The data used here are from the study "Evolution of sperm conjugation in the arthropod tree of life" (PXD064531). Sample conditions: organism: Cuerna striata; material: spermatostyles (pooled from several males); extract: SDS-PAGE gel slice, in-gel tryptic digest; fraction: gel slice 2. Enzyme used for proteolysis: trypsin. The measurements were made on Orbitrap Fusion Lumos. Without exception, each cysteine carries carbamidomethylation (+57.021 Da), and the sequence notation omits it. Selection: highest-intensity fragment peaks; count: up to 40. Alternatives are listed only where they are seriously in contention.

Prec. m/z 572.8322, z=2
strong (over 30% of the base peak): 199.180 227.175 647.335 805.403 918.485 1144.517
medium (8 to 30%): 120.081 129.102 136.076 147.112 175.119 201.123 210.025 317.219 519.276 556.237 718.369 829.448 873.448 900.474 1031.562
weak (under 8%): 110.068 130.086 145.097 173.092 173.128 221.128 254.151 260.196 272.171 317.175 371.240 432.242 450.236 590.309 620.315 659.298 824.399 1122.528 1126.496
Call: IILSAGASDGIK (firm, 99%)
Elemental formula: C50H89N13O17 | Calculated monoisotopic mass: 1143.6499 Da | Mass error: -0.1 ppm | Intensity explained: 63% | Backbone bonds with an ion: 11 of 11 | Observed mass: 1143.650 Da | Cleavage: one end was not made by the enzyme | Residues whose order the peaks leave open: none
Ion assignments:
m/z 147.112: y1
m/z 260.196: y2
m/z 317.219: y3
m/z 432.242: y4
m/z 519.276: y5
m/z 590.309: y6
m/z 647.335: y7
m/z 718.369: y8
m/z 805.403: y9
m/z 918.485: y10
m/z 1031.562: y11
m/z 227.175: b2
m/z 129.102: y1-H2O
m/z 130.086: y1-NH3
m/z 900.474: y10-H2O
m/z 199.180: a2
m/z 173.128: int LS-CO
m/z 201.123: int LS